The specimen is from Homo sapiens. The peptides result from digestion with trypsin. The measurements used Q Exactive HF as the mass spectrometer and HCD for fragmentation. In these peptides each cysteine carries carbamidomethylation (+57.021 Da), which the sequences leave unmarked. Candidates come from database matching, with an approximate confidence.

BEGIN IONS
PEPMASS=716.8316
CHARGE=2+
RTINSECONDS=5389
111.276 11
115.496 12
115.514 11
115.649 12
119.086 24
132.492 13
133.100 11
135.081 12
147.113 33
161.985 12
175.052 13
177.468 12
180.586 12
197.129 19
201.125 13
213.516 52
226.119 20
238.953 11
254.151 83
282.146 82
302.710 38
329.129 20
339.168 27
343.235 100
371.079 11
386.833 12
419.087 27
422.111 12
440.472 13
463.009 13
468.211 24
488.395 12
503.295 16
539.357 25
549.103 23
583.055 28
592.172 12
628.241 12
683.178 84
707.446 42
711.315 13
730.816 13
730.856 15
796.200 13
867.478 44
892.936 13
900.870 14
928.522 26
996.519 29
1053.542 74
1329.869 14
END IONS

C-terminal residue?
K = lysine.

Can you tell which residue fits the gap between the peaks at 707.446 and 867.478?
Spacing 160.032 -> cysteine (C) with carbamidomethylation, residue mass 160.031.

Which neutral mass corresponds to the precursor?
It is 1431.649 Da, since (m/z − 1.00728) × 2 gives that value.

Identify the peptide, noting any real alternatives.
{"(ac)-AS(ph)VGECPAPVPVK": "almost certain"}

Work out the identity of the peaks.
147.113 y1, 343.235 y3, 539.357 y5, 707.446 y7, 867.478 y8, 996.519 y9, 1053.542 y10, 282.146 b3-H3PO4, 339.168 b4-H3PO4, 468.211 b5-H3PO4, 628.241 b6-H3PO4, 329.129 int(CPA)

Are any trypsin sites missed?
Missed cleavages: none.

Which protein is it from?
ATP synthase F(0) complex subunit f, mitochondrial (ATP5MF, P56134), residues 2 to 14.

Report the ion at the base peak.
The peak at m/z 343.235 belongs to y3, i.e. the last 3 residues (PVK), charge 1+.